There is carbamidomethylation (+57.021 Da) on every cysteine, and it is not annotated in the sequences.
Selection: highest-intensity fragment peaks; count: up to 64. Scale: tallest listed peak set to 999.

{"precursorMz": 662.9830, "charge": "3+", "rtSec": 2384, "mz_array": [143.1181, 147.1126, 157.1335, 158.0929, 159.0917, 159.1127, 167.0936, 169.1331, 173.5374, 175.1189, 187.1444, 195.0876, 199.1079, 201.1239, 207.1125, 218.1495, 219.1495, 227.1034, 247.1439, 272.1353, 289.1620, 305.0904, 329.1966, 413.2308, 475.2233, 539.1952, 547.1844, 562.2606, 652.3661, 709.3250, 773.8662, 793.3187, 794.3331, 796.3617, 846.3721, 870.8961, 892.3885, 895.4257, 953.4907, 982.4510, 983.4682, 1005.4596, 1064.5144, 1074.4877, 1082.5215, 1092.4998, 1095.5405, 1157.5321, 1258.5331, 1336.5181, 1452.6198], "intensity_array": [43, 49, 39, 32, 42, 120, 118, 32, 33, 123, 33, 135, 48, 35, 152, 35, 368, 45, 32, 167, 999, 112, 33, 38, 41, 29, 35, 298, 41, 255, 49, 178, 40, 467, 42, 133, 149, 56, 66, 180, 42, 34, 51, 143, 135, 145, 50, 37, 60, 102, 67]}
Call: FVGHTNDVLSVSFSADNR plus a sodium ion in place of a proton (+21.982 Da), site not determined (confidence 90%)
Protein match: Guanine nucleotide-binding protein subunit beta-like protein (SMACR_07639, A0A8S9A073)
Position in protein: 101-118
Identified fragments: 175.12 y1, 289.16 y2, 475.22 y4, 562.26 y5, 709.33 y6, 796.36 y7, 895.43 y8, 982.45 y9, 1095.54 y10, 773.87 y14^2+, 870.90 y16^2+, 247.14 b2, 793.32 b7, 892.39 b8, 1005.46 b9, 1092.50 b10, 158.09 y1-NH3, 272.14 y2-NH3, 1074.49 b10-H2O, 219.15 a2, 1064.51 a10, 167.09 internal GH-CO, 195.09 internal GH, 201.12 internal LS

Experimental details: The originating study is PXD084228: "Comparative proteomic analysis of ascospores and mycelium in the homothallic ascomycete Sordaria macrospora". Sampled organism(s): Sordaria macrospora. Experimental condition: genotype: wild type; medium: SWG medium. The enzyme used for digestion was trypsin. Tandem mass spectra were obtained on Q Exactive HF by means of HCD fragmentation.